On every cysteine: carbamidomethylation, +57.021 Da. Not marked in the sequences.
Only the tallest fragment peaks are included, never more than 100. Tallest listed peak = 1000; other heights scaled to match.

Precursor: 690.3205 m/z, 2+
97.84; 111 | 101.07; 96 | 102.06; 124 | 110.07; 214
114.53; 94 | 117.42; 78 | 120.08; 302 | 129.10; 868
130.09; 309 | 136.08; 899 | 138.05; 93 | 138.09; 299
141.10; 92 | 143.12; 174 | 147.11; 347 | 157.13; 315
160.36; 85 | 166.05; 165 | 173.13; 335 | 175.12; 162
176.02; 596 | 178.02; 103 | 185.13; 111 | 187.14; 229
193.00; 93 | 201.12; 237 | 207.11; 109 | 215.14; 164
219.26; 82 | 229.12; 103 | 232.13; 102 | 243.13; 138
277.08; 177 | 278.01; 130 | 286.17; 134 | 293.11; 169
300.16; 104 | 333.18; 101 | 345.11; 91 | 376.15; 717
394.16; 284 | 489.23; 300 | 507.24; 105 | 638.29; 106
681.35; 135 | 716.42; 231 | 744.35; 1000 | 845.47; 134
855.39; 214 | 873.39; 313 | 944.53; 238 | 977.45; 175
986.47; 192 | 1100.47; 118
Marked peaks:
ion	m/z
y1+ +K	147.11
y3+ +GE	333.18
y7+	744.35
y8+ +E	873.39
y9+ +I	986.47
b2+ +[Formyl]-TY	293.11
b3+ +T	394.16
b4+ +I	507.24
y1-H2O+	129.10
y1-NH3+	130.09
y8-H2O+	855.39
b3-H2O+	376.15
b4-H2O+	489.23
a1+	102.06
int. TI-CO	187.14
int. TI	215.14
int. IE	243.13
Imm-Q	101.07
Imm-Y	136.08
ID: [Formyl]-TYTIEPAQDGEK (highly likely, 85%)
Explained intensity: 53%; Backbone bonds with an ion: 6 of 11; Measured neutral mass: 1378.626 Da

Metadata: The biological material was derived from Flavobacterium johnsoniae. Sample conditions: strain: CJ1827 (streptomycin-resistant derivative of ATCC 17061); material: cell lysate; medium: Casitone Yeast Extract (CYE); extract: anti-GFP co-immunoprecipitation after DSSO cross-linking. Protease for the digest: trypsin. Which instrument? Q Exactive Plus. The software merged each recognised isotope cluster into one peak at charge 1.